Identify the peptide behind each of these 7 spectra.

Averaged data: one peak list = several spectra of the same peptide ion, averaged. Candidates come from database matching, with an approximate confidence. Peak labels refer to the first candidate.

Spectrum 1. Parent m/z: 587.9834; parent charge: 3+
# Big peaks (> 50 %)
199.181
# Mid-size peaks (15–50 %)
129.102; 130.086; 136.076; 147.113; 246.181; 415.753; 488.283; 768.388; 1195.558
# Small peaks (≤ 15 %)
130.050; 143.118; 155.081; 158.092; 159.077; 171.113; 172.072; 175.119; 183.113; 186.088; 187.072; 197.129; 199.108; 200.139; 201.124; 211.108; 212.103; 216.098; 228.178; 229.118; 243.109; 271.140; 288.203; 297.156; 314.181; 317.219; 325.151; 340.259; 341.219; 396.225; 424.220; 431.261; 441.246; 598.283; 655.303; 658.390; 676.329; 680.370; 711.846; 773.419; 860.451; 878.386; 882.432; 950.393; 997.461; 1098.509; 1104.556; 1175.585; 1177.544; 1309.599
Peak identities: y1 +K 147.113, y2 +V 246.181, y3 +A 317.219, y4 +N 431.261, y5 +G 488.283, y7 +AV 658.390, y8 +D 773.419, y9 +S 860.451, y10 +D[Cation:Na] 997.461, y11 +T 1098.509, y12 +P 1195.558, y12 2+ 598.283, y13 +N 1309.599, y13 2+ 655.303, y14 2+ +I 711.846, y15 2+ +L 768.388, b3 +ILL 340.259, b10 1104.556, b11 +A 1175.585, y1-H2O 129.102, y1-NH3 130.086, y12-H2O 1177.544, a2 199.181, int AV-CO 143.118, int NA-CO 158.092, int DA-CO 159.077, int AV 171.113, int GN 172.072, int NA 186.088, int DA 187.072, int PT 199.108, int NP 212.103, int GNA 243.109, int VGN 271.140, int LIN 341.219
Call: ILLINPTDSDAVGNAVK and a sodium ion in place of a proton (+21.982 Da), position not fixed by the fragments (near certain)

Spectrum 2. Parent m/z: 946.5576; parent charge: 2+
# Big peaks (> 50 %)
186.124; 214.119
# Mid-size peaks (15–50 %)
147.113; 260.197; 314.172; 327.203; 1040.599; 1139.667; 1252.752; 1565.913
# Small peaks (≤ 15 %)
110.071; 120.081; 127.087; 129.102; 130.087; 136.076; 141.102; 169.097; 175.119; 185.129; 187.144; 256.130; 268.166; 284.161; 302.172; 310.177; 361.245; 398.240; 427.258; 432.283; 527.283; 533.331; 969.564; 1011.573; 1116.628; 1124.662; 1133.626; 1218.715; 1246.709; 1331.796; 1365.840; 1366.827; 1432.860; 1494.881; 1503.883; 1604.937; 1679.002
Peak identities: y1 +K 147.113, y2 +L 260.197, y3 +T 361.245, y4 +A 432.283, y5 +T 533.331, y14 1494.881, y15 +A 1565.913, y16 +L 1679.002, b2 +NV 214.119, b3 +L 327.203, b4 +A 398.240, b11 1133.626, b12 +L 1246.709, y1-H2O 129.102, y1-NH3 130.087, b3-NH3 310.177, a2 186.124, a12 1218.715, int LA 185.129, int TSL-H2O 284.161, int TSL 302.172
Call: NVLAELLVATSLLTATLK + a sodium ion in place of a proton (+21.982 Da) (site open) (near certain)

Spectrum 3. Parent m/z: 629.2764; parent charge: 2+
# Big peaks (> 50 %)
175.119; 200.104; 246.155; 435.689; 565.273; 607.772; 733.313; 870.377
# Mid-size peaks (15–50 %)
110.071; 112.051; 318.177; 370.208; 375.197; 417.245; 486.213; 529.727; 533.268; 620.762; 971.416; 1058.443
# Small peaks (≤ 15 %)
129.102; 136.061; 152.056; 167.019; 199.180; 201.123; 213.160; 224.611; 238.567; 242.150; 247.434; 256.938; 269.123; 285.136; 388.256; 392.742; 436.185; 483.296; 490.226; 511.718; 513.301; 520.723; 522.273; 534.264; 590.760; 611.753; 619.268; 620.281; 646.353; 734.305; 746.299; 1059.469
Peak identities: y1 +R 175.119, y2 +A 246.155, y3 +E 375.197, y4 +D 490.226, y5 +E 619.268, y6 +N 733.313, y7 +H 870.377, y7 2+ 435.689, y8 +T 971.416, y8 2+ 486.213, y9 +S 1058.443, y9 2+ 529.727, b2 +[Carbamyl]-GV 200.104, y9-H2O 2+ 520.723, b3-H2O 269.123, parent-NH3 2+ 620.762, immonium H 110.071, y7 2+ iso1 436.185, y5 iso1 620.281, y6 iso1 734.305
Call: [Carbamyl]-GVSTHNEDEAR (near certain)

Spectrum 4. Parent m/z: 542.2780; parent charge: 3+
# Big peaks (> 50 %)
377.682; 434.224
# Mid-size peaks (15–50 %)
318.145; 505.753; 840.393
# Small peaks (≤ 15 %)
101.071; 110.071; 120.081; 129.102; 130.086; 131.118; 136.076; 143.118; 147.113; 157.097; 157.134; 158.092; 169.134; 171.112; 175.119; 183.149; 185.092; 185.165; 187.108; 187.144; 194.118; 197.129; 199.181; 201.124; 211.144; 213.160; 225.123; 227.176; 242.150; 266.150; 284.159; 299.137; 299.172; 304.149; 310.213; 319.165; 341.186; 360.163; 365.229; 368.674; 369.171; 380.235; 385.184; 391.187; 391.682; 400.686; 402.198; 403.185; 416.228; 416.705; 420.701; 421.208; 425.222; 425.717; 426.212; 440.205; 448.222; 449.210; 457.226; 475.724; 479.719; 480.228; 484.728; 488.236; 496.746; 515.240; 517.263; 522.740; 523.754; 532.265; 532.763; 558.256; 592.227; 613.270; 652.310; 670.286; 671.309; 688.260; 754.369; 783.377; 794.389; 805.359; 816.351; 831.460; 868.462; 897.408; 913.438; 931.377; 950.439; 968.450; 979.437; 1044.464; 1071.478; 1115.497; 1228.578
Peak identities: y7 816.351, y8 +D 931.377, y9 +L 1044.464, y9 2+ 522.740, y10 +A 1115.497, y10 2+ 558.256, y11 +L 1228.578, b2 +SP 185.092, b3 +V 284.159, y6-H2O 2+ 318.145, b3-H2O 266.150, a2 157.097, immonium Y 136.076
Call: SPVLLALDYNPTGDK + a sodium ion in place of a proton (+21.982 Da) (site open) (very likely)

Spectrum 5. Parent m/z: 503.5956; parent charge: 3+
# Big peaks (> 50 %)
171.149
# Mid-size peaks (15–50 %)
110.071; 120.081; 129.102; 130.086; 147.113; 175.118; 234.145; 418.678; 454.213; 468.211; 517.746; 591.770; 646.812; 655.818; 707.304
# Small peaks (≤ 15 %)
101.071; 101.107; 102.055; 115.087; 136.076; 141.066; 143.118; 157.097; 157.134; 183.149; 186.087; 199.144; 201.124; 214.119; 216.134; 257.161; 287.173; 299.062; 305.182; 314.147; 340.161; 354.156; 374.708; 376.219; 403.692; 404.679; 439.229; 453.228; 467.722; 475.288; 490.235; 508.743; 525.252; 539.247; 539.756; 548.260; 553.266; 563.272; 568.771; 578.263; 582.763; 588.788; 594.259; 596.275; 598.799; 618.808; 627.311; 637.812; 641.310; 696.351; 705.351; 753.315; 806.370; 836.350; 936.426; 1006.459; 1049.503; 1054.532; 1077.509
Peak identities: y1 +K 147.113, y2 +S 234.145, y3 +A 305.182, y4 +A 376.219, y5 +V 475.288, y12 2+ 598.799, y13 2+ +G 627.311, y14 2+ +G 655.818, y15 2+ +V 705.351, b2 +VV 199.144, y1-H2O 129.102, y1-NH3 130.086, y2-H2O 216.134, y3-H2O 287.173, y7-H2O 753.315, y14-H2O 2+ 646.812, y15-H2O 2+ 696.351, a2 171.149, int GGA 186.087, int VGG 214.119, immonium K 101.107, immonium E 102.055
Call: VVGGAAGLIEEVAASK, carrying a potassium ion in place of a proton (+37.956 Da) at an undetermined site (near certain)

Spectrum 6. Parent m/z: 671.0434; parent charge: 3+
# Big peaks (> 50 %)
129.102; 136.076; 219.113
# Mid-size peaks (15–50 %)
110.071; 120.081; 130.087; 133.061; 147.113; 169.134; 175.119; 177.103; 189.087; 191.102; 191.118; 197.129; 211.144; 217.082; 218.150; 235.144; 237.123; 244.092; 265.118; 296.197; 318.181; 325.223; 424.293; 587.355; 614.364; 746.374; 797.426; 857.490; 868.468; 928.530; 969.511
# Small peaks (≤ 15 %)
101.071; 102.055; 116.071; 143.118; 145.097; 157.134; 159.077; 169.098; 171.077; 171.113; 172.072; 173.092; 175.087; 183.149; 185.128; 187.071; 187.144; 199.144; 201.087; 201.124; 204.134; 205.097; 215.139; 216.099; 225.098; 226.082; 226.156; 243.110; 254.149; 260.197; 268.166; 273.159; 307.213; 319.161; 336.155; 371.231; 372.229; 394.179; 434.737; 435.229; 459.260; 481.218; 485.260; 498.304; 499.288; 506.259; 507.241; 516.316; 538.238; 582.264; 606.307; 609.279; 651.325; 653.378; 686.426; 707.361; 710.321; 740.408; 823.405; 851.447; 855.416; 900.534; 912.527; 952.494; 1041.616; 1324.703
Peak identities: y1 +K 147.113, y2 +L 260.197, b2 +KP 226.156, b3 +V 325.223, b4 +V 424.293, b5 +Y 587.355, b6 +V 686.426, b7 2+ +G 372.229, b9 +GG 857.490, b10 +A 928.530, b11 +I 1041.616, y1-H2O 129.102, y1-NH3 130.087, y3-NH3 371.231, y9-H2O 952.494, b3-H2O 307.213, b4-NH3 2+ 204.134, a10 900.534, int GGG 172.072, int GGGA 243.110, int PVV 296.197, int PVVY 459.260, immonium Q 101.071, immonium H 110.071, immonium Y 136.076
Call: KPVVYVGGGAITAGCHLQLK (near certain)

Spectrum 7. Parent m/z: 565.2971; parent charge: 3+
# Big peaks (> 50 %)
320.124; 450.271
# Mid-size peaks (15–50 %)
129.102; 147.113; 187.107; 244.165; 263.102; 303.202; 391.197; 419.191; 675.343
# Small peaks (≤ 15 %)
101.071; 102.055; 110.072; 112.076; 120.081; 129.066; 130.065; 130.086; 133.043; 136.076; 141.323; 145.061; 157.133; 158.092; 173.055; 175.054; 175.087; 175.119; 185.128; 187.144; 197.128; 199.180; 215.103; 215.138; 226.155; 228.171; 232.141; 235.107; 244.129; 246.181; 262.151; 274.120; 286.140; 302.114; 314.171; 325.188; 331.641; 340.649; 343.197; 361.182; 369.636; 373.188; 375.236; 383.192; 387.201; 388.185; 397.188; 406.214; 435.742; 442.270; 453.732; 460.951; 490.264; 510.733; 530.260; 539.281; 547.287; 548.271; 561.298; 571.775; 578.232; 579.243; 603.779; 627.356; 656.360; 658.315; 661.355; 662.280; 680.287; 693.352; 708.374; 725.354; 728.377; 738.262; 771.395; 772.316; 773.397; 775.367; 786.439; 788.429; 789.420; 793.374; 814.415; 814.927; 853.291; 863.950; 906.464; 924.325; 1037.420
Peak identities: y1 +R 175.119, y2 +S 262.151, y3 +L 375.236, y4 +D 490.264, y5 +A 561.298, y6 +N 675.343, y7 +L 788.429, b6 680.287, b6 2+ 340.649, b7 +L 793.374, b7 2+ 397.188, b8 +L 906.464, b8 2+ 453.732, y1-NH3 158.092, y6-NH3 658.315, y7-NH3 771.395, b6-H2O 662.280, b6-H2O 2+ 331.641, b7-H2O 775.367, b7-H2O 2+ 388.185, immonium H 110.072, immonium F 120.081, y7 iso1 789.420
Call: GFHHGT[Carbamyl]LLLNADLSR (near certain)

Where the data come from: organism=Escherichia coli. Frag. method: HCD.